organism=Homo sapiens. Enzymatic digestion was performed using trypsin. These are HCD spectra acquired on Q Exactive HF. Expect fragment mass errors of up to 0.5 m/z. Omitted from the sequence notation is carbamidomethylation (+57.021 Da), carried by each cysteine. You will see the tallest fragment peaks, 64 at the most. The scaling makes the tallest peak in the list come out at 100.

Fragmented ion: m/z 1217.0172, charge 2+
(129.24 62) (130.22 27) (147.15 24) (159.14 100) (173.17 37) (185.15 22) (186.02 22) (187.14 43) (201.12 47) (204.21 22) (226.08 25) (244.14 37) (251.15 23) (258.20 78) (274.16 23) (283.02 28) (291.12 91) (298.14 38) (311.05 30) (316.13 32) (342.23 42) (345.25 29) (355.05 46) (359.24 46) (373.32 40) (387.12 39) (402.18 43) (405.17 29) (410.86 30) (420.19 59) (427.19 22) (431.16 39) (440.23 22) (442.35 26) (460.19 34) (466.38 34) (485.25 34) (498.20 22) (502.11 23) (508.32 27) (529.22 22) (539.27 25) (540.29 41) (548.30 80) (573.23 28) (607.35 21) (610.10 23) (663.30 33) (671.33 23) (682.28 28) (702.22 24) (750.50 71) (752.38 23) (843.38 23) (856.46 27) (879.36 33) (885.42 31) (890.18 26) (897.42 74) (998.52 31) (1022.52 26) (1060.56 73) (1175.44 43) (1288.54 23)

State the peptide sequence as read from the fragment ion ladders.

The precursor m/z of 1217.0172 at charge 2+ translates to a neutral mass of 2432.020 Da.

y series, read from the C-terminus, beginning at water plus a proton (19.018):
y1 147.15: +128.13 = K/Q
y2 204.21: +57.06 = G
y3 291.12: +86.91 = S
y4 420.19: +129.07 = E
y5 548.30: +128.11 = K/Q
y6 663.30: +115.00 = D
y7 750.50: +87.20 = S
y8 897.42: +146.92 = F
y9 1060.56: +163.14 = Y
y10 1175.44: +114.88 = D
y11 1288.54: +113.10 = L/I
Beyond the last y ion, up to the whole peptide (MH+): 1144.49 = a gap (residues unknown)

From the N-terminus, the b series, with one proton (1.007) as its origin:
b2 201.12: +200.11 = perhaps A + E, or L/I + S, or T + V (order unknown)
b3 258.20: +57.08 = G
b4 387.12: +128.92 = E
b5 573.23: +186.11 = W
b6 702.22: +128.99 = E

b 702.22 plus y 1288.54 differs from the neutral mass plus two protons by 443.27 = a gap (residues unknown)

Putting the steps together: <200.11>GEWE<443.27>LDYFSD(K/Q)ESG(K/Q). This is not a full sequence. Leu and Ile weigh the same, so both are written L.

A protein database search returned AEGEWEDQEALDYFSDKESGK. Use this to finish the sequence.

200.11: AE, 200.080 by calculation
443.27: DQEA, 443.165 by calculation
Whole peptide: calculated 2432.029 Da, measured 2432.020.

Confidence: 99%
Assignments: 159.14 W immonium, 291.12 y3, 548.30 y5, 258.20 b3, 897.42 y8, 1060.56 y9, 750.50 y7, 420.19 y4, 201.12 b2, 1175.44 y10, 387.12 b4, 173.17 a2, 663.30 y6, 573.23 b5, 702.22 b6, 147.15 y1, 671.33 y12-H2O++, 274.16 y3-NH3, 1288.54 y11, 204.21 y2